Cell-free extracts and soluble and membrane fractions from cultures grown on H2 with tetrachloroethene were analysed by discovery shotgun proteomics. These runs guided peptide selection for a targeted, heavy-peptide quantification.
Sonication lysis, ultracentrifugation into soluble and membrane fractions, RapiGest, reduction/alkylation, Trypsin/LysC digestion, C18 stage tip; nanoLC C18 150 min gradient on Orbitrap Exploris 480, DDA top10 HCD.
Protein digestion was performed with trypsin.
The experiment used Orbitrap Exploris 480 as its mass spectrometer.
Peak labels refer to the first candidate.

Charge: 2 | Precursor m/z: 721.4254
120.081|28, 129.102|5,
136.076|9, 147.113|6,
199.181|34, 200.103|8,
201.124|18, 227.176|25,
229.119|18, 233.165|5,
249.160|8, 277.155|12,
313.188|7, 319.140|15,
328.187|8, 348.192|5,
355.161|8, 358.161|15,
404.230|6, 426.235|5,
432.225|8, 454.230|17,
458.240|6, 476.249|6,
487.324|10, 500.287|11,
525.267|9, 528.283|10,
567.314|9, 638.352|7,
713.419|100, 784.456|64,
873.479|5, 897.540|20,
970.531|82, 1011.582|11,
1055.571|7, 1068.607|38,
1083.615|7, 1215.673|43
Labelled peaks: 147.113 y1 | 487.324 y5 | 713.419 y7 | 784.456 y8 | 897.540 y9 | 1011.582 y10 | 1068.607 y11 | 1215.673 y12 | 227.176 b2 | 129.102 y1-H2O | 528.283 b5-NH3 | 199.181 a2 | 319.140 int(FGN) | 355.161 int(APEG) | 432.225 int(LFGN) | 454.230 int(PEGAV) | 567.314 int(PEGAVI) | 120.081 immonium F
Best candidate: ILFGNLAPEGAVIK - near certain, 99%
Modifications: none
Molecular formula: C68H112N16O18
Precursor mass error: +1.5 ppm
Cleavages seen: 8 of 13
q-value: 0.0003